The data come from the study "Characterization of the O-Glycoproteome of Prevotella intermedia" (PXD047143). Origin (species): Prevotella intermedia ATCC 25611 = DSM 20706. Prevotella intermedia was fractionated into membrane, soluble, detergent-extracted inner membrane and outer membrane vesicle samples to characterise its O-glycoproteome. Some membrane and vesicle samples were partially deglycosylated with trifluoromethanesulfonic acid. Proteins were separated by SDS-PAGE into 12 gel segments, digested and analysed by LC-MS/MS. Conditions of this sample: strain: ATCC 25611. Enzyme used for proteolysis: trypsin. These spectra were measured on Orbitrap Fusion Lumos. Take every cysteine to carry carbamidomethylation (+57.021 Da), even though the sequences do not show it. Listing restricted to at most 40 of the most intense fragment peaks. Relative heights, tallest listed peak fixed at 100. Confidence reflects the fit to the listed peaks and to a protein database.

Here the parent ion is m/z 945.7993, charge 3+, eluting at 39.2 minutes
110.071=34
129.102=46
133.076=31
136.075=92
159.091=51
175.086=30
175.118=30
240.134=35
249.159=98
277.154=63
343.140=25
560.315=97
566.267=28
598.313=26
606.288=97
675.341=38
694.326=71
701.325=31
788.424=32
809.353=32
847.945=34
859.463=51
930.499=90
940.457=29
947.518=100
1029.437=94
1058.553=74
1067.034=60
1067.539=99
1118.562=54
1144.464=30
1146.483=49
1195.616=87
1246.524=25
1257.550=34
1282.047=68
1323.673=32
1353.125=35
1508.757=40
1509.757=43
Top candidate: TGWEKTPDLDAINAQHQAALDALNSR
Certainty: probable
Lower-ranked matches: none close
Precursor error: -6.6 ppm | Bond coverage: 11 of 25 | Observed mass: 2834.376 Da | Residues the ladder does not order: T1-T6, P7-I12, N13-A14, A22-S25
Explained peaks:
m/z 175.118: y1
m/z 560.315: y5
m/z 675.341: y6
m/z 788.424: y7
m/z 859.463: y8
m/z 930.499: y9
m/z 1058.553: y10
m/z 1195.616: y11
m/z 598.313: y11++
m/z 1323.673: y12
m/z 1508.757: y14
m/z 1067.034: y20++
m/z 110.071: imm. H
m/z 159.091: imm. W
m/z 1067.539: y20++ isotope
m/z 1509.757: y14 isotope